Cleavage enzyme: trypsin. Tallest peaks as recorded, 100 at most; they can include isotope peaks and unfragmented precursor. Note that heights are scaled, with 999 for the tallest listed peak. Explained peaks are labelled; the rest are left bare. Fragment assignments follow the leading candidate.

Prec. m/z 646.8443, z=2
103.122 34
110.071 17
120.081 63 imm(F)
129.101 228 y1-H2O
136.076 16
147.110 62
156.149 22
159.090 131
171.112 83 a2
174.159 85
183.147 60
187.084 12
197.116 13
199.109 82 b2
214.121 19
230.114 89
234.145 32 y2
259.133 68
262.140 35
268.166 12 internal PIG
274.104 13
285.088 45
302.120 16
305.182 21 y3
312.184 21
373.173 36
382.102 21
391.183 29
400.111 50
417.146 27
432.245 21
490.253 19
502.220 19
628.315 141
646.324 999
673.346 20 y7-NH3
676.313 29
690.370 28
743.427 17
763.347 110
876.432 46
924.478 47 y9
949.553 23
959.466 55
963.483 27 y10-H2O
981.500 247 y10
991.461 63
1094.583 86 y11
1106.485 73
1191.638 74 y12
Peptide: TPIGSFQGSLASK (99%)
Mods: none
Calculated monoisotopic mass: 1291.6772 Da
Cleavages seen: 6 of 12
Precursor neutral mass: 1291.674 Da
Order not shown by the fragments: S5-L10, S12-K13
Probable co-eluting peptide: WDDISDAVEDK, 2+, precursor 646.78. Ions: y2 262.140, y3 391.183, y4 490.253, y6 676.313, y7 763.347, y8 876.432, y9 991.461, y10 1106.485